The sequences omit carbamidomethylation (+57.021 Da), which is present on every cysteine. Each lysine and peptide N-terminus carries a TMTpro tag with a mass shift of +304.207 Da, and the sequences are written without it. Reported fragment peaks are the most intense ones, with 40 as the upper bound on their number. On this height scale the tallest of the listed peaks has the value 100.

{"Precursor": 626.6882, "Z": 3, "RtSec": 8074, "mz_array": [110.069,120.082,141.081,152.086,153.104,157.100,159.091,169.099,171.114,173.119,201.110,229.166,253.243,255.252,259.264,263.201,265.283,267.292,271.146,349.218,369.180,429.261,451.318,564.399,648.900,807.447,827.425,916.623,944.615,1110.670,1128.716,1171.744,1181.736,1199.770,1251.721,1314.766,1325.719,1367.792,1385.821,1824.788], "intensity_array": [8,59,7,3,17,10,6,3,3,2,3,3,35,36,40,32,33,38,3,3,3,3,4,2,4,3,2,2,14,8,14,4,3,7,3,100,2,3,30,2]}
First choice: RVIISAPSADAPMFV
Chance of being right: 0.70
Could also be: RVILSAPSADAPMFV 0.20
Mass alone cannot separate the I and L versions.
Neutral mass: 1877.043 Da
Fragment annotation, taking the likeliest candidate: b6 (944.615), b8 (1128.716), b10 (1314.766), b11 (1385.821), b13++ (807.447), b9-H2O (1181.736), b11-H2O (1367.792), a6 (916.623), F immonium (120.082)

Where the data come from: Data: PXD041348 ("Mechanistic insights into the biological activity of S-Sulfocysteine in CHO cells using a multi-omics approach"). The sample comes from Cricetulus griseus. Recorded for this sample: run type: fraction series; strain: CHO-K1 GS; material: cells; extract: tryptic peptides, high pH reversed-phase fraction; fraction: fraction 3. Digestion of the proteins employed trypsin. Measurements were performed with timsTOF Pro as the instrument.